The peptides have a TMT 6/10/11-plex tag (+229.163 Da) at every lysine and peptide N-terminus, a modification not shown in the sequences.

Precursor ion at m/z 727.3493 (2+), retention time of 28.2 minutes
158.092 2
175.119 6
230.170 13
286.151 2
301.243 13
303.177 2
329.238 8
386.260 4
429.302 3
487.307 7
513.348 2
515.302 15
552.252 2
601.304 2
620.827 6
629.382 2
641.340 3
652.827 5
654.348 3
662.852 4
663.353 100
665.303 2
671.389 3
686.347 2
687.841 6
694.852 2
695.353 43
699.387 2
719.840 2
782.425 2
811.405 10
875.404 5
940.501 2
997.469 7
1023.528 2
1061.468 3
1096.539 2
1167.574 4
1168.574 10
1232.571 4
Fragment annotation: 175.119 y1, 303.177 y2, 329.238 b1, 386.260 b2, 515.302 b3, 699.387 b5, 158.092 y1-NH3, 286.151 y2-NH3, 875.404 y8-CH4SO, 1061.468 y10-CH4SO, 782.425 b6-CH4SO, 301.243 a1, 487.307 a3, 671.389 a5, 695.353 precursor-CH4SO++, 230.170 tag ion
Best hit: VGEPSM[+15.9949]SAM[+15.9949]QR (99%)
PTMs: oxidation on M6 and oxidation on M9 | Elemental formula: C55[13C]4H101N16[15N]O21S2 | Theoretical neutral mass: 1452.6904 Da | Explained intensity: 41% | Bond coverage: 6 of 10 | Protein match: Actinin alpha 3 (ACTN3, E7D103) | Protein positions: 316-326 | Taxon: Equus caballus | Precursor neutral mass: 1452.684 Da

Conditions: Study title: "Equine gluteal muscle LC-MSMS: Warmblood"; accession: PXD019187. Sampled organism(s): Equus caballus. Digestion enzyme: trypsin. Measured on Q Exactive HF.